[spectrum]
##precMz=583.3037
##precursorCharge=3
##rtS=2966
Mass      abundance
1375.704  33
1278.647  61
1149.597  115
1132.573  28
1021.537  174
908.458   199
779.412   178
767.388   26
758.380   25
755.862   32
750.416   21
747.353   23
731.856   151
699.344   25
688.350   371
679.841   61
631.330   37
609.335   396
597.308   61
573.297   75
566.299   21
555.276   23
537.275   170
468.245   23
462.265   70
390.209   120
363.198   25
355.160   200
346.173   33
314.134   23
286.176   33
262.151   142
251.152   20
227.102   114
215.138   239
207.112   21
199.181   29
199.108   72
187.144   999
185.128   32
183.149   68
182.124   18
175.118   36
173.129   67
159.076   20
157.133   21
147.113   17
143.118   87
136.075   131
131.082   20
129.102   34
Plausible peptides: {"TLASPEQLEK(gg)FQSR": "99%"}
Modified residues: a diglycine remnant of ubiquitin on K10
Elemental formula: C75H122N22O26
Precursor error: -0.5 ppm
Backbone bonds with an ion: 12 of 13
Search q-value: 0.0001
Protein's organism: Mus musculus
Peak assignments: 131.08 is internal-AS-CO | 157.13 is internal-LA-CO | 159.08 is internal-AS | 175.12 is y1 | 185.13 is internal-LA | 187.14 is a2 | 199.11 is internal-PE-CO | 215.14 is b2 | 227.10 is internal-PE | 262.15 is y2 | 286.18 is b3 | 314.13 is internal-SPE | 355.16 is internal-PEQ | 390.21 is y3 | 468.25 is internal-PEQL | 537.28 is y4 | 566.30 is y8-H2O²⁺ | 597.31 is b10-H2O²⁺ | 679.84 is b11²⁺ | 688.35 is y10²⁺ | 731.86 is y11²⁺ | 758.38 is y12-H2O²⁺ | 767.39 is y12²⁺ | 779.41 is y5 | 908.46 is y6 | 1021.54 is y7 | 1132.57 is y8-NH3 | 1149.60 is y8 | 1278.65 is y9 | 1375.70 is y10

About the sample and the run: Organism(s): Mus musculus. The sample: material: macrophages; treatment: vehicle (PBS); extract: K-ε-GG ubiquitin remnant peptide enrichment. Proteins were proteolysed with trypsin. These are HCD spectra acquired on Q Exactive.